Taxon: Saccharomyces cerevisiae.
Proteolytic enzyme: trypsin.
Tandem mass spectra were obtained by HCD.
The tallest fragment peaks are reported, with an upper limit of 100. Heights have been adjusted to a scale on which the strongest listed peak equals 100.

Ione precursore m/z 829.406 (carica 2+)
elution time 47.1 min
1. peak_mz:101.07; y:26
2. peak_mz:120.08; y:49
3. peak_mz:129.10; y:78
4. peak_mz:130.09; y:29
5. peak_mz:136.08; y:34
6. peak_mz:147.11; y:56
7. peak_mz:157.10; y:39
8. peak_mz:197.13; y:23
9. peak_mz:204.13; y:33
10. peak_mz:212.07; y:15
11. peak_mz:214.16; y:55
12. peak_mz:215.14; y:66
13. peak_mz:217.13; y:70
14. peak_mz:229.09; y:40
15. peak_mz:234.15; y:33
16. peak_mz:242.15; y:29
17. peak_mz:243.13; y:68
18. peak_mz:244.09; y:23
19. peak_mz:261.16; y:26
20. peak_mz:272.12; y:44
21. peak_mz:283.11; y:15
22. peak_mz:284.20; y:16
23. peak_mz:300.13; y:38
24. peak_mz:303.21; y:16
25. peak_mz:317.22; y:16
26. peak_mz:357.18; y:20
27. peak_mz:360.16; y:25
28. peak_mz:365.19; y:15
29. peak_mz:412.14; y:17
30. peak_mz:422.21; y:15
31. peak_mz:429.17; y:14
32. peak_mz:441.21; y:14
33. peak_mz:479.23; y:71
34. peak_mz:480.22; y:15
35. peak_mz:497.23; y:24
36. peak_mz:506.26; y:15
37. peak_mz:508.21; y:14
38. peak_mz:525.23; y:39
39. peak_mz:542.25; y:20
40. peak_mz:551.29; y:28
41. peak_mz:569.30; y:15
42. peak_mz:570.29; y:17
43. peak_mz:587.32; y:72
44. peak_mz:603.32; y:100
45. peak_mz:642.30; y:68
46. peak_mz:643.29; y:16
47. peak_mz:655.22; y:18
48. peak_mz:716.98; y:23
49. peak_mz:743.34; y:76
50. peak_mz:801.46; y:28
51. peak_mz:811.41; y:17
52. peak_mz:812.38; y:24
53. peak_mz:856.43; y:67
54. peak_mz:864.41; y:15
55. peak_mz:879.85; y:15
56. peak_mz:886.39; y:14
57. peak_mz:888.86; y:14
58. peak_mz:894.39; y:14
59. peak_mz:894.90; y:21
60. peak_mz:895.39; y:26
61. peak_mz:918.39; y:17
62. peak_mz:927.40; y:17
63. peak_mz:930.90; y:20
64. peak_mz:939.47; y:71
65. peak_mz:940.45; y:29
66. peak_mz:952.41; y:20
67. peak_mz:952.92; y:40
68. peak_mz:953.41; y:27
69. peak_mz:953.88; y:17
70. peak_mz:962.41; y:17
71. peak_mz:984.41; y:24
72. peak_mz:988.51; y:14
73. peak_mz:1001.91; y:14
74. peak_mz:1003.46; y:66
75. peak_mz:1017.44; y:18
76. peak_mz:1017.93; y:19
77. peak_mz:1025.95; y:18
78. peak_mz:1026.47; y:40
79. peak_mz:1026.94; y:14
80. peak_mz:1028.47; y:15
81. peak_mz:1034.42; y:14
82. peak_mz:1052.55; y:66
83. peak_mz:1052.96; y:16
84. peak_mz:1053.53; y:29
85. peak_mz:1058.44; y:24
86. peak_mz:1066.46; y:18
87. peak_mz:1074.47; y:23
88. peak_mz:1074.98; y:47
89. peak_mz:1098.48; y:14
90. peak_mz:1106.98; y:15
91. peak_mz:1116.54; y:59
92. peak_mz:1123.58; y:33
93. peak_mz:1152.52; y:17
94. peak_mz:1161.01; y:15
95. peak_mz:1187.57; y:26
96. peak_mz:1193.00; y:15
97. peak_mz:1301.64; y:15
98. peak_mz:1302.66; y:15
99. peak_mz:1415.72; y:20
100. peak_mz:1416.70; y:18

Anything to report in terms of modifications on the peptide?
Yes. Modification(s): oxidation on M7.

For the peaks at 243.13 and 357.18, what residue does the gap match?
A gap of 114.05 fits asparagine (N), residue mass 114.04.

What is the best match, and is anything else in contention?
LENNALM[+15.9949]LTYGGMSK
How sure: near certain

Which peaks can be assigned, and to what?
y1-H2O 129.10
y1-NH3 130.09
Imm-Y 136.08
y1 147.11
a2 215.14
y2 234.15
b2 243.13
int(NNA) 300.13
b3 357.18
y3 365.19
y4 422.21
int(ENNA) 429.17
y5 479.23
b5-NH3 525.23
b5 542.25
y6 642.30
y7 743.34
y8 856.43
y9-CH4SO 939.47
y9 1003.46
y10-CH4SO 1052.55
y10 1116.54
y11-CH4SO 1123.58
y11 1187.57
y12 1301.64

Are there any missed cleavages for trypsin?
No missed cleavages.

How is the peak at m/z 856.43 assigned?
Peak at m/z 856.43, assigned y8: the last 8 residues (LTYGGMSK), charge 1+.

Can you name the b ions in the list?
b2, b3 and b5.